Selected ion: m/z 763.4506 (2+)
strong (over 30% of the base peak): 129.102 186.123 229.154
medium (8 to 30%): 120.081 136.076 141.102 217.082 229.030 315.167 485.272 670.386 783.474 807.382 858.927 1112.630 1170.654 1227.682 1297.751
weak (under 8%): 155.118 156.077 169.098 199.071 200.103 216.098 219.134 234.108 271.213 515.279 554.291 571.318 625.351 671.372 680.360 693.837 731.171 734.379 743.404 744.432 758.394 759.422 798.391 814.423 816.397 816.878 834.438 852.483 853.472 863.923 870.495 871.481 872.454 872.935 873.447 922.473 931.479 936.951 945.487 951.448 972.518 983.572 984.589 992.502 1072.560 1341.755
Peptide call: K[Carbamidomethyl]LGGSAVISLEGKPL, 70%; or [Carbamidomethyl]-KLGGSAVISLEGKPL, 10%
Peak assignments, taking the likeliest candidate:
216.10,internal-GSA
229.15,y2
271.21,a2
315.17,internal-EGK
554.29,b6-NH3
571.32,b6
670.39,b7
783.47,b8
852.48,b9-H2O
853.47,b9-NH3
870.50,b9
983.57,b10
1112.63,b11
1170.65,y12
1227.68,y13
1297.75,b13

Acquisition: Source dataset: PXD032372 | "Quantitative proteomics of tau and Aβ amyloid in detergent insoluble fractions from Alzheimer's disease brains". Sample source (organism): Homo sapiens. Recorded for this sample: material: frontal cortex; clinical group: Alzheimer's disease. Proteins were digested with Lys-N. MS2 spectra: HCD, acquired on Orbitrap Eclipse.